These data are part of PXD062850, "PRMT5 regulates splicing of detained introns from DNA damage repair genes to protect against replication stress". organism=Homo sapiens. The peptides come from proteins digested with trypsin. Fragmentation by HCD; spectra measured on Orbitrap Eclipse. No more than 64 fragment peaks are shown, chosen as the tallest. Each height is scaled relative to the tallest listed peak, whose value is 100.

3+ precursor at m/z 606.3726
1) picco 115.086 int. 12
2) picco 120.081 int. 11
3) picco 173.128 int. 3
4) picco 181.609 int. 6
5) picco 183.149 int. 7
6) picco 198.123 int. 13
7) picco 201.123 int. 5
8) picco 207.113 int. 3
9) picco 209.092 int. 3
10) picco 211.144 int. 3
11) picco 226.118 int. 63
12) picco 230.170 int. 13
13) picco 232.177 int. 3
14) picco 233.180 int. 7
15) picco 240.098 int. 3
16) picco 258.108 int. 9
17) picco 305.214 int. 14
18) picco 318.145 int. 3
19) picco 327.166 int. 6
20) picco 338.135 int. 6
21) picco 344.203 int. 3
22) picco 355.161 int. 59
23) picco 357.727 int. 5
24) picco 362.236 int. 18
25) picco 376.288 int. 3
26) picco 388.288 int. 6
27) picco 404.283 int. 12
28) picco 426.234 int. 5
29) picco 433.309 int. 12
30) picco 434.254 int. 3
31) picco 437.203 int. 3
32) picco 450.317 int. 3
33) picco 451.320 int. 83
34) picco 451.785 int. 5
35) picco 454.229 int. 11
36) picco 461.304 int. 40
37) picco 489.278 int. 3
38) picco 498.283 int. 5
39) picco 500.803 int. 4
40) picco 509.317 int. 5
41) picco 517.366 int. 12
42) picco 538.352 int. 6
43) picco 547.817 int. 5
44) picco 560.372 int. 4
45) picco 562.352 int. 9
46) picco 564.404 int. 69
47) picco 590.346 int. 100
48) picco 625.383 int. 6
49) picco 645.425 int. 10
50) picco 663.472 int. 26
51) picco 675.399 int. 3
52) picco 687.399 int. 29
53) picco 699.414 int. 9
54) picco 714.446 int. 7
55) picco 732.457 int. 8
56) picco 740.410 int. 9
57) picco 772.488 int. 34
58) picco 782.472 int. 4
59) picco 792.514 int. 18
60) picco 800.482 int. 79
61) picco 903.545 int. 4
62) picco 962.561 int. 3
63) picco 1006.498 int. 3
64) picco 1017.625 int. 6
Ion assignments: 590.346 [b3], 451.320 [y1], 800.482 [b5], 564.404 [y2], 226.118 [int PQ], 355.161 [int PQE], 461.304 [b2], 772.488 [a5], 687.399 [b4], 663.472 [y3], 792.514 [y4], 362.236 [b1], 305.214 [cleaved tag], 198.123 [int PQ-CO], 433.309 [a2], 454.229 [int PQEV], 562.352 [a3], 258.108 [int QE], 183.149 [int PL-CO], 1017.625 [y6], 451.785 [y5-H2O++], 509.317 [y6++], 903.545 [y5-NH3], 500.803 [y6-NH3++], 782.472 [b5-H2O], 211.144 [int PL], 240.098 [int QE-H2O]
Rank 1: (tmtpro)-GVEPLPQEVLK(tmtpro)
Match confidence: 99%
PTMs: a TMTpro tag on the N-terminus and a TMTpro tag on K11 | Intensity explained: 77% | Cleavages seen: 9 of 10 | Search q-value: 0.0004 | Organism: Homo sapiens | Neutral mass: 1816.096 Da | Cleavage: one end was not made by the enzyme